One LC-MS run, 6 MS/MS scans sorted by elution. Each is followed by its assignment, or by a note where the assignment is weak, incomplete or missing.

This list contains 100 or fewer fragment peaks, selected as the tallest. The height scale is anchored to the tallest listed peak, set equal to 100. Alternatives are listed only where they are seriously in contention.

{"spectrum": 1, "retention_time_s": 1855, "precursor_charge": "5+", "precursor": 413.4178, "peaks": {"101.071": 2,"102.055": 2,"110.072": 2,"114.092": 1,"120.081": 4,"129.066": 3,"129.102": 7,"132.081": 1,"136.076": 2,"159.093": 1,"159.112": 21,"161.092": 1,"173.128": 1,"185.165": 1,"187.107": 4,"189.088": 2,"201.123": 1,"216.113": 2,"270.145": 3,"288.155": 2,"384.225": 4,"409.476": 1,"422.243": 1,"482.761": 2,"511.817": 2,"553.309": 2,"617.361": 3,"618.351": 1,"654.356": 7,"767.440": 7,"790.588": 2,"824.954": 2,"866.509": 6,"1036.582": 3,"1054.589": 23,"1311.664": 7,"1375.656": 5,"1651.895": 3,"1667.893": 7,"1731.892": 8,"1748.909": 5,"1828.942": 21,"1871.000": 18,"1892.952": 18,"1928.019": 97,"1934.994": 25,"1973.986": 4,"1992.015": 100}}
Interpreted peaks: 288.155 (y5++), 1934.994 (y17), 654.356 (b5), 767.440 (b6 +I), 384.225 (b6++), 1731.892 (b15), 101.071 (a1)
Leading candidate: QQRQLITVTMSSDSRVVD
Est. probability: 60%
Lower-ranked matches: none of these (40%)

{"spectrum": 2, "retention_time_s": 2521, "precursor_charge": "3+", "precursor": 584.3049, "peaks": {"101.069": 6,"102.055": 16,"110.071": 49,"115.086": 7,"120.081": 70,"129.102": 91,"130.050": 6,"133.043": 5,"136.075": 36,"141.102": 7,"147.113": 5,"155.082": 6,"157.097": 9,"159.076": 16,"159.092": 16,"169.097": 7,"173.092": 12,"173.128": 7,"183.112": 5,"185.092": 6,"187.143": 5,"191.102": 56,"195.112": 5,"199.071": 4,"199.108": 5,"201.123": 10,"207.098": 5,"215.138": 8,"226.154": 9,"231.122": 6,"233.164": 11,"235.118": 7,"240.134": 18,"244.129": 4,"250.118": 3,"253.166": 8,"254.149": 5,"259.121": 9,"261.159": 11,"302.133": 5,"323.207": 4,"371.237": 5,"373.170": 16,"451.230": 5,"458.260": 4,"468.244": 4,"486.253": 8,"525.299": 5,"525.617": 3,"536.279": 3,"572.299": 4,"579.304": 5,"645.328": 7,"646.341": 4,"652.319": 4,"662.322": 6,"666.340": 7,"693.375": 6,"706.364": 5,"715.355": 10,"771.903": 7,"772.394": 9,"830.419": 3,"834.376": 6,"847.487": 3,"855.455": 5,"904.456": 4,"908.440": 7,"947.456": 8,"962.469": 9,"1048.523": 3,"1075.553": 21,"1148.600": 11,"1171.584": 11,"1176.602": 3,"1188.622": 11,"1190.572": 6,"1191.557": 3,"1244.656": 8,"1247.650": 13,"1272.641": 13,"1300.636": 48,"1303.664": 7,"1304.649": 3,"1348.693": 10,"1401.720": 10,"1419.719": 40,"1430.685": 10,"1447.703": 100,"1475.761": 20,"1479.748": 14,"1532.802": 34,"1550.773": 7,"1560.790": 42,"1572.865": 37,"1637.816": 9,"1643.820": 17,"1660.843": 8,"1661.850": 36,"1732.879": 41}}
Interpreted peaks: 191.102 (y2 +TA), 159.076 (b2 +AS), 373.170 (b4 +VD), 486.253 (b5 +L), 1171.584 (b11), 1300.636 (b12 +E), 1447.703 (b13 +F), 1560.790 (b14 +L), 1661.850 (b15 +T), 173.092 (y2-H2O), 904.456 (y8-H2O), 1247.650 (y11-H2O), 1475.761 (y13-H2O), 240.134 (b3-H2O), 468.244 (b5-H2O), 1430.685 (b13-NH3), 715.355 (b13-H2O++), 771.903 (b14-H2O++), 772.394 (b14-NH3++), 1643.820 (b15-H2O), 458.260 (a5), 1272.641 (a12), 1419.719 (a13), 1532.802 (a14), 302.133 (SVD internal), 102.055 (imm(E)), 120.081 (imm(F))
Leading candidate: ASVDLKNTGREEFLTA
Est. probability: 99%
Lower-ranked matches: none in contention

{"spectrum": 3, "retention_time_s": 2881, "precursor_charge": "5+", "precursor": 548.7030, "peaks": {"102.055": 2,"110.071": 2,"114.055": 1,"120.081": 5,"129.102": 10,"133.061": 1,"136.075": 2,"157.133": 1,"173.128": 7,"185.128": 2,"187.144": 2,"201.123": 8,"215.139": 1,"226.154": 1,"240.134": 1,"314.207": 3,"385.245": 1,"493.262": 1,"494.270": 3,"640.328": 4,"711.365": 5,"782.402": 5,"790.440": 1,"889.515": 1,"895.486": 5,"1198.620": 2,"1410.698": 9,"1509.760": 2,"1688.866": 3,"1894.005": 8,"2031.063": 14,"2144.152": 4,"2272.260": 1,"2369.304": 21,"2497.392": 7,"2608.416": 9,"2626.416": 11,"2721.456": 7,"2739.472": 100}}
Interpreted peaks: 1894.005 (y15), 2031.063 (y16 +H), 2144.152 (y17 +L), 2272.260 (y18 +K), 2369.304 (y19 +P), 790.440 (y19+++), 2497.392 (y20 +K), 2626.416 (y21 +E), 114.055 (b1 +(+42.01)-A), 2608.416 (b21), 385.245 (y6-H2O++), 2739.472 (precursor), 102.055 (imm(E)), 110.071 (imm(H)), 136.075 (imm(Y))
Leading candidate: (+42.01)-AEKPKLHYSNIRGRMESIRWLL
Est. probability: 90%
Lower-ranked matches: none in contention

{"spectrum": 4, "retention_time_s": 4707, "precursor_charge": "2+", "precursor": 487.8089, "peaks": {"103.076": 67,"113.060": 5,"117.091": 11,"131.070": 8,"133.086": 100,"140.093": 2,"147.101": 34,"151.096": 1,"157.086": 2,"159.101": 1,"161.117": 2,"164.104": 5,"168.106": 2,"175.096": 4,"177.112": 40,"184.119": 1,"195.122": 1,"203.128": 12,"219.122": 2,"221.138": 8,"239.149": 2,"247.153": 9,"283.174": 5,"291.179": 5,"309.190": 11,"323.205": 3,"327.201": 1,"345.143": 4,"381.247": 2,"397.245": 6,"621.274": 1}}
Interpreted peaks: -
Leading candidate: none found

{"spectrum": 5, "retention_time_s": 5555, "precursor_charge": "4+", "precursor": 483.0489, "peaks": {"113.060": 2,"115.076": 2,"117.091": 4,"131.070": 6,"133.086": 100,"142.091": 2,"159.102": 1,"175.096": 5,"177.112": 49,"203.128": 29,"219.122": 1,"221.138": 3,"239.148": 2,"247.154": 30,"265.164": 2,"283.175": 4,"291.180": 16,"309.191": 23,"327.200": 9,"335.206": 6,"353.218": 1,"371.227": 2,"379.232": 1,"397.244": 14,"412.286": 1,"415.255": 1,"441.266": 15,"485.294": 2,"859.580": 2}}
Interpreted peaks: -
Leading candidate: unassigned

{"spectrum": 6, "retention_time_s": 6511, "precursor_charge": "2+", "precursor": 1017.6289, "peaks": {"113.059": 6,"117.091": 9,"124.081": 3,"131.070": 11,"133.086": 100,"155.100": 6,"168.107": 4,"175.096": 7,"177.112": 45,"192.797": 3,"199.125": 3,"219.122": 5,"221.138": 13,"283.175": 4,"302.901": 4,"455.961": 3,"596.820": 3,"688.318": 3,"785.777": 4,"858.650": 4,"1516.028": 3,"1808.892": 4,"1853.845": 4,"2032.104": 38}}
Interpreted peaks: -
Leading candidate: unidentified

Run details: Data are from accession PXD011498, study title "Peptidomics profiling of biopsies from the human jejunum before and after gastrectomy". Taxonomy: Homo sapiens. Recorded for this sample: material: jejunum biopsy tissue; extract: peptides, guanidine HCl homogenate, acetonitrile precipitation, HLB solid phase extraction, reduced and alkylated. The peptides went into the measurement without being digested by a protease. Instrument for these spectra: Q Exactive.